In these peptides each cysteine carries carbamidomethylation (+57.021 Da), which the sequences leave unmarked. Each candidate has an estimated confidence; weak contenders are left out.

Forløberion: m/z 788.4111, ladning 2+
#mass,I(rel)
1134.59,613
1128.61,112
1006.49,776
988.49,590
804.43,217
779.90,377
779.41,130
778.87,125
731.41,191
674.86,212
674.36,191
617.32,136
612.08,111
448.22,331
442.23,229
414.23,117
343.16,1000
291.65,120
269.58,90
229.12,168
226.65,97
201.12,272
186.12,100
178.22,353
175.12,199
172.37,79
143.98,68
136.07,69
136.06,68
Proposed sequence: DINVKW(+15.99)KIDGSER (strong)
Modifications: oxidation on W6; Error: +1.5 ppm; Cleavages seen: 7 of 12
Ions assigned: 175.12 y1, 448.22 y4, 804.43 y7, 1006.49 y8, 1134.59 y9, 617.32 y10++, 674.36 y11++, 229.12 b2, 343.16 b3, 442.23 b4, 1128.61 b9, 988.49 y8-H2O, 201.12 a2, 779.41 p-H2O++, 779.90 p-NH3++, 674.86 y11++ 13C

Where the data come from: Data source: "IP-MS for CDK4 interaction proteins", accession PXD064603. Material from Homo sapiens was analysed. Experimental condition: strain: HEK-293T; material: cells; genotype: Flag-CDK4 overexpression; treatment: anti-Flag immunoprecipitation; time: 48 h after transfection; extract: Flag M2-agarose pull-down, SDS-PAGE. Enzyme: trypsin. Peptides were fragmented with HCD and the spectra were recorded on Orbitrap Fusion Lumos.